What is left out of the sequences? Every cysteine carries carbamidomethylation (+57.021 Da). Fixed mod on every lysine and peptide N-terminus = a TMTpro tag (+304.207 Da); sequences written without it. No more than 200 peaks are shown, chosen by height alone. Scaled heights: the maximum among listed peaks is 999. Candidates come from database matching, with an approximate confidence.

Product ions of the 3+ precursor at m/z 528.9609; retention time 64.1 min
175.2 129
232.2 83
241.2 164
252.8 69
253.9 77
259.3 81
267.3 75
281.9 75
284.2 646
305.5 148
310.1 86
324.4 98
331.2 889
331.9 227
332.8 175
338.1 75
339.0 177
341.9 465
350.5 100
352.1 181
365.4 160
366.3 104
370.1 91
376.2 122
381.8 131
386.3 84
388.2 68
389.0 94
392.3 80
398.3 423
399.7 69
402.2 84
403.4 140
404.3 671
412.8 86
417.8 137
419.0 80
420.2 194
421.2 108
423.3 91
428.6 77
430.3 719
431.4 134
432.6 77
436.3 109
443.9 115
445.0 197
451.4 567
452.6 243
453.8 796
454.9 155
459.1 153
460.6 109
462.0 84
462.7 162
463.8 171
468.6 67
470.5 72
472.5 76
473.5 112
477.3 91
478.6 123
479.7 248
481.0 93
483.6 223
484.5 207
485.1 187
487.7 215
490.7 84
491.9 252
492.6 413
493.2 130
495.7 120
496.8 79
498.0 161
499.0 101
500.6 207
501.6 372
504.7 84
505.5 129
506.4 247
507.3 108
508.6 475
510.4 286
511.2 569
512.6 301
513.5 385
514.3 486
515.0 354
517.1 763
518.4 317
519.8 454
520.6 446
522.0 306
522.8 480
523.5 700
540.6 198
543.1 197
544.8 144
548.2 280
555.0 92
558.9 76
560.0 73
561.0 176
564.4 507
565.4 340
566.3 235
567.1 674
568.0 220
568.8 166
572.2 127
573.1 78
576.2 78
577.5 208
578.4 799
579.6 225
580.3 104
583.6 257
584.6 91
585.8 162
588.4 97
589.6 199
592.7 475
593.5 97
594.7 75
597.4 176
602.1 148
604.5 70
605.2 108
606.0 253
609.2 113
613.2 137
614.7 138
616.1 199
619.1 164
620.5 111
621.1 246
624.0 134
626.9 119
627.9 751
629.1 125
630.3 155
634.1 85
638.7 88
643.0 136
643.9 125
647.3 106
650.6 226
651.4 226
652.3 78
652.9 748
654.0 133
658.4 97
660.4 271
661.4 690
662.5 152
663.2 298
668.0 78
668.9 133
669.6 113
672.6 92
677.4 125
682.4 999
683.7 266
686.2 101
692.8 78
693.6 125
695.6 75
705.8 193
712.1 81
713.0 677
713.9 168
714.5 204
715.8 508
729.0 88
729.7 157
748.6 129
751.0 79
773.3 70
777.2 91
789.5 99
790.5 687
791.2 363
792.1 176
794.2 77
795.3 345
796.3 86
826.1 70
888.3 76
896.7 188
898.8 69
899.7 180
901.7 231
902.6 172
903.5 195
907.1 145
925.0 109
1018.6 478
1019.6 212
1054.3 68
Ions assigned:
175.2,y1
232.2,y2
331.2,y3
430.3,y4
284.2,y5++
682.4,y6
341.9,y6++
398.3,y7++
404.3,b1
661.4,b3
790.5,b4
903.5,b5
1018.6,b6
578.4,b7++
627.9,b8++
677.4,b9++
514.3,b2-H2O
431.4,y4 isotope
662.5,b3 isotope
1019.6,b6 isotope
Proposed peptide: VQEEIDHVVGR, near certain, 99%
Formula: C62[13C]7H114N18[15N]2O22
Monoisotopic mass: 1583.8592 Da
Precursor error: +1.0 ppm
Bonds covered: 9 of 10
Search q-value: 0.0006
Protein match: Cytochrome P450 2C38 (Cyp2c38, P56655)
Species: Mus musculus

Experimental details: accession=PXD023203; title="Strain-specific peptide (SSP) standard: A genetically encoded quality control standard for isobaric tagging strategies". Biological source: Mus musculus. The sample: material: liver; mixed channels: liver from 8 mouse strains (129S1/SvImJ, A/J, C57BL/6J, CAST/EiJ, NOD/ShiLtJ, NZO/HlLtJ, PWK/PhJ, WSB/EiJ). The sample was digested using trypsin. Data were collected with CID fragmentation on Orbitrap Eclipse. MS2 resolution: low (0.5 m/z tolerance).